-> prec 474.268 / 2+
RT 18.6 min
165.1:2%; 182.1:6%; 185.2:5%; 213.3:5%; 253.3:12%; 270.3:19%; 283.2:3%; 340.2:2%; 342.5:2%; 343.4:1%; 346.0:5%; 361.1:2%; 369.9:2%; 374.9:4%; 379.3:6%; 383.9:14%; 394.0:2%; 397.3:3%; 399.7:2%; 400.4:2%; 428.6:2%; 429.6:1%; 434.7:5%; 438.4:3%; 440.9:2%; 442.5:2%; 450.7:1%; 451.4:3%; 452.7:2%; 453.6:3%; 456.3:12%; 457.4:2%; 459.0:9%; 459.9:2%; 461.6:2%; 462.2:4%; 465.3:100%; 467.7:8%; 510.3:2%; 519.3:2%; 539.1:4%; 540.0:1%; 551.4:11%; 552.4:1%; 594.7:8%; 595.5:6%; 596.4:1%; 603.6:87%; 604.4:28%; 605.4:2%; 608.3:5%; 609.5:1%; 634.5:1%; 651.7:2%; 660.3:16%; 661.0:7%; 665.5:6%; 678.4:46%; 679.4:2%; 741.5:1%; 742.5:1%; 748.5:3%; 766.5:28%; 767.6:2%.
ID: LRPALGGTY, almost certain, 99%
Mods: none
Bonds covered: 6 of 8
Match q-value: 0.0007
From protein: Netrin-G2 (NTNG2, Q96CW9)
Taxon: Homo sapiens
Labelled peaks: 182.1: y1, 283.2: y2, 397.3: y4, 510.3: y5, 678.4: y7, 270.3: b2, 438.4: b4, 551.4: b5, 608.3: b6, 665.5: b7, 766.5: b8, 383.9: b8^2, 253.3: b2-NH3, 748.5: b8-H2O, 465.3: p-H2O^2, 552.4: b5 iso1, 679.4: y7 iso1, 767.6: b8 iso1

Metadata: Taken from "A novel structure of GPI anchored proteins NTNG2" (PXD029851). Organism: Homo sapiens. The study examines which ethanolamine-phosphate on the GPI glycan (on the second or third mannose) bridges the GPI-anchored protein NTNG2. HA-tagged NTNG2 expressed in Expi293F cells was released by PI-PLC, purified, and its C-terminal GPI-linked peptide was characterised by LC-MS/MS. A single run is deposited. Sample details: strain: Expi293F; material: purified protein from PI-PLC-released cell supernatant; genotype: transient expression of HA-NTNG2; extract: HA affinity purification, in-gel chymotrypsin digest. Peptides were produced with chymotrypsin as the protease. Mass spectrometer used: LTQ Orbitrap Velos. The fragment scans are low resolution (about ±0.5 m/z).